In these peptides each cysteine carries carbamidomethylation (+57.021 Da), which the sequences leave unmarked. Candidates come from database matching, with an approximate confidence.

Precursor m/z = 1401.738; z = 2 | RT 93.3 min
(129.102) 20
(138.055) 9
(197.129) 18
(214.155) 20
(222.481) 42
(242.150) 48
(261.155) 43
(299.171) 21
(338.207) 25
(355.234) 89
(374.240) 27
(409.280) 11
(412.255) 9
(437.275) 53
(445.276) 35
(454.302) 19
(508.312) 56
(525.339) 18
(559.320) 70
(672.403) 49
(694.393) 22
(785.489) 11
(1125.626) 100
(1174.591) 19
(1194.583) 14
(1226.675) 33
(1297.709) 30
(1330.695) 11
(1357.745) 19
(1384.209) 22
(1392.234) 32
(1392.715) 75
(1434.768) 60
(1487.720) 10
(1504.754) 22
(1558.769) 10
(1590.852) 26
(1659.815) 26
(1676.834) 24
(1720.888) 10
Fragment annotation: 261.155 = y2, 374.240 = y3, 445.276 = y4, 559.320 = y5, 672.403 = y6, 785.489 = y7, 1125.626 = y10, 1226.675 = y11, 1297.709 = y12, 1434.768 = y13, 1590.852 = y15, 1174.591 = y21²⁺, 242.150 = b2, 355.234 = b3, 454.302 = b4, 525.339 = b5, 1504.754 = b13, 1676.834 = b15, 129.102 = y1-H2O, 338.207 = b3-NH3, 437.275 = b4-NH3, 508.312 = b5-NH3, 694.393 = b6-NH3, 1194.583 = b10-NH3, 1487.720 = b13-NH3, 1558.769 = b14-NH3, 1659.815 = b15-NH3, 214.155 = a2, 1392.234 = precursor-H2O²⁺, 1392.715 = precursor-NH3²⁺, 299.171 = INA internal, 412.255 = LINA internal
Rank 1: QLLVAWQDQEGVHATPENLINALNK as its M+1 isotope
Reliability: 90%
Modified residues: none | Monoisotopic mass: 2800.4508 Da | Bonds covered: 15 of 24 | Observed mass: 2801.461 Da (M+1 peak)

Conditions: Taxon: Homo sapiens. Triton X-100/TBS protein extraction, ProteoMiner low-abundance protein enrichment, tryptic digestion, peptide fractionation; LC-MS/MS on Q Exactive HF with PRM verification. Sample details: material: bladder tissue; method: LC-MS/MS, Q Exactive HF. Protease used: trypsin. Ion dissociation was performed by HCD.